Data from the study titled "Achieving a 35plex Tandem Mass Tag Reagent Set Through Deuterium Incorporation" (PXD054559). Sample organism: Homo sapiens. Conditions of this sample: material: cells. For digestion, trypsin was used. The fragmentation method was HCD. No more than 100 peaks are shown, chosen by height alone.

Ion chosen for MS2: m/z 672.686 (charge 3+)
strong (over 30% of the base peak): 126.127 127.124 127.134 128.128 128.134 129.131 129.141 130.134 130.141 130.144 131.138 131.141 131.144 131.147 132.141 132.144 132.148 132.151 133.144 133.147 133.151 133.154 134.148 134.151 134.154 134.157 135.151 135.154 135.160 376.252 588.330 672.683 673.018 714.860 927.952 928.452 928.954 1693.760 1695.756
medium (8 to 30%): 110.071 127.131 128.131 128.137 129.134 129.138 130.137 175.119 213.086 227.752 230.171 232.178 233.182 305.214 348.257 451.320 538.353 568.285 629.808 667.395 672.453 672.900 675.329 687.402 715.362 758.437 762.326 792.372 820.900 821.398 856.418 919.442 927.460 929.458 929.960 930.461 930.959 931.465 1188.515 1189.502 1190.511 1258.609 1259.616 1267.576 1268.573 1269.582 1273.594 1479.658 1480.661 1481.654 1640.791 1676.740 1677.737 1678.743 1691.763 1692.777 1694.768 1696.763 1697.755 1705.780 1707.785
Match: (tmtpro)-APDVAPEEVDESK(tmtpro) plus a sodium ion in place of a proton (+21.982 Da), site not determined (prob. 0.90)
From protein: Neurabin-2 (PPP1R9B, Q96SB3) | Position in protein: 371-383 | Taxon: Homo sapiens
Explained peaks:
126.13: reporter
127.12: reporter
127.13: reporter
127.13: reporter
128.13: reporter
128.13: reporter
128.13: reporter
128.14: reporter
129.13: reporter
129.13: reporter
129.14: reporter
129.14: reporter
130.13: reporter
130.14: reporter
130.14: reporter
130.14: reporter
131.14: reporter
131.14: reporter
131.14: reporter
131.15: reporter
132.14: reporter
132.14: reporter
132.15: reporter
132.15: reporter
133.14: reporter
133.15: reporter
133.15: reporter
133.15: reporter
134.15: reporter
134.15: reporter
134.15: reporter
134.16: reporter
135.15: reporter
135.15: reporter
135.16: reporter
305.21: cleaved tag
348.26: a1
376.25: b1
451.32: y1
538.35: y2
588.33: b3
629.81: y8++
667.40: y3
672.68: precursor+++
673.02: precursor+++ iso1
687.40: b4
714.86: y10++
715.36: y10++ iso1
758.44: b5
820.90: y12++
821.40: y12++ iso1
1258.61: y8
1259.62: y8 iso1
1640.79: y12